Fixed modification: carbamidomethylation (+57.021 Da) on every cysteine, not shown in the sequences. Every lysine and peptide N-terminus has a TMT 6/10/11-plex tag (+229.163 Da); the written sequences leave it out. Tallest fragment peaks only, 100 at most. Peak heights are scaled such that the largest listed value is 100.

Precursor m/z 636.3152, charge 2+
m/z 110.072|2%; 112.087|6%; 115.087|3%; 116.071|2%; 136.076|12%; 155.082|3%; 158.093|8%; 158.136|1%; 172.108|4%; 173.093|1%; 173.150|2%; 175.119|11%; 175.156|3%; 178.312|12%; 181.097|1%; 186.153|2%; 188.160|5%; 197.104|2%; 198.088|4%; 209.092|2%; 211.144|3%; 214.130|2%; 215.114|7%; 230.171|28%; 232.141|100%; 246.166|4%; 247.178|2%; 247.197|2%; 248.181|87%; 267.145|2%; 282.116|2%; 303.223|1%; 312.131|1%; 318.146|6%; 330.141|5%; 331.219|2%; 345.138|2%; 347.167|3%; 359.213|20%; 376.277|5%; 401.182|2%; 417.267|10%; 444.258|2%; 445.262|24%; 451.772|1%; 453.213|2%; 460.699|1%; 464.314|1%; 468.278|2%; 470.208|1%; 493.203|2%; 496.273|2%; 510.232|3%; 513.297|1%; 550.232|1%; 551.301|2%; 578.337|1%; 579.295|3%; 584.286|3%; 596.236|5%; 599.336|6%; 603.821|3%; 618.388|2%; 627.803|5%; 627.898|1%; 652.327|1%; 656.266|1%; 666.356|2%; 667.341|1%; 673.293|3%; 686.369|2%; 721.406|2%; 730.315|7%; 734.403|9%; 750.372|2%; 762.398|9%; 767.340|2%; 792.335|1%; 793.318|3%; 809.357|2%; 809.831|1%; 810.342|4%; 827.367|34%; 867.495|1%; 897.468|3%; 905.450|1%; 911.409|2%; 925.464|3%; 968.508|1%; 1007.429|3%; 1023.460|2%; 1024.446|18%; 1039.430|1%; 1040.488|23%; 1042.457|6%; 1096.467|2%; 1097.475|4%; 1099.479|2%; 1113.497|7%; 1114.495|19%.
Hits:
  NTPGYYDGR	99%
Modified residues: only the fixed ones | Molecular formula: C53[13C]4H83N14[15N]O18 | Theoretical neutral mass: 1270.6145 Da | Error: +1.1 ppm | Intensity explained: 54% | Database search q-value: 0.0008 | Cleavage: one end was not made by the enzyme | Stretches of unproven order: N1-T2
Assignments: immonium R-NH3 = 112.09, immonium Y = 136.08, int PG = 155.08, y1-NH3 = 158.09, y1 = 175.12, y2-H2O = 214.13, y2-NH3 = 215.11, tag ion = 230.17, y2 = 232.14, int PGY = 318.15, y3-NH3 = 330.14, y3 = 347.17, a2 = 417.27, b2 = 445.26, y4-NH3 = 493.20, y4 = 510.23, int PGYYD = 596.24, b4 = 599.34, p-NH3++ = 627.80, y5-NH3 = 656.27, y5 = 673.29, y6 = 730.32, a5 = 734.40, b5 = 762.40, y7-H2O = 809.36, y7-NH3 = 810.34, y7 = 827.37, a6 = 897.47, b6 = 925.46, b7-NH3 = 1023.46, b7 = 1040.49

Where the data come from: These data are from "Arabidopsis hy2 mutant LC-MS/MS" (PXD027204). This sample is of Arabidopsis thaliana origin. Sample conditions: strain: Col-4; material: seedlings; genotype: wild type; medium: half-strength Murashige and Skoog, 1% sucrose, agar; fraction: 5. Proteolytic enzyme: trypsin. Fragmentation by HCD; spectra measured on Orbitrap Fusion Lumos.